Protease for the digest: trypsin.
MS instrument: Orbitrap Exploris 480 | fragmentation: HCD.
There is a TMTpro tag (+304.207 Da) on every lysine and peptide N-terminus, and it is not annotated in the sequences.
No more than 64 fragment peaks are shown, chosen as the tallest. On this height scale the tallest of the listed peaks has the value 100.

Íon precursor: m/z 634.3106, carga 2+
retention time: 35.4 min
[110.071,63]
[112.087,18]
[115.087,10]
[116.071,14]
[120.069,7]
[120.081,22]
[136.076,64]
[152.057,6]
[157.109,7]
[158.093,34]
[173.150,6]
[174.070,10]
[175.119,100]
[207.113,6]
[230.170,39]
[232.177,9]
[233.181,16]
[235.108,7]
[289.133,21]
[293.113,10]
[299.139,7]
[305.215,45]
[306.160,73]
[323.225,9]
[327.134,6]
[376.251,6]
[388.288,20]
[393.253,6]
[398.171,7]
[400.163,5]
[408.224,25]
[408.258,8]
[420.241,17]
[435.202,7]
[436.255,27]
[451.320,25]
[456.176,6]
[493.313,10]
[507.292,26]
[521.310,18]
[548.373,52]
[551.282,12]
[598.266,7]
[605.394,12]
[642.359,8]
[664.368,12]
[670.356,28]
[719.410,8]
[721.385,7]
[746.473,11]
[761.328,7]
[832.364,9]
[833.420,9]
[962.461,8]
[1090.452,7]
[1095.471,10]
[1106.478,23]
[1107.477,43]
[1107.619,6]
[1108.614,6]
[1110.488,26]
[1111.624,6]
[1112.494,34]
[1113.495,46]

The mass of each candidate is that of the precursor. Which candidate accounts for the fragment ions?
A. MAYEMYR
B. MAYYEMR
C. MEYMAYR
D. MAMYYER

Option: B; peptide: MAYYEMR.

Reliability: high
Explained peaks: 175.119 y1, 306.160 y2, 136.076 immonium Y, 305.215 whole tag, 158.093 y1-NH3, 670.356 b3, 436.255 b1, 507.292 b2, 289.133 y2-NH3, 112.087 immonium R-NH3, 832.364 y6, 833.420 b4, 962.461 b5, 408.258 a1, 642.359 a3, 435.202 y3, 398.171 int(AYY), 598.266 y4, 761.328 y5, 157.109 y1-H2O, 456.176 int(YYE)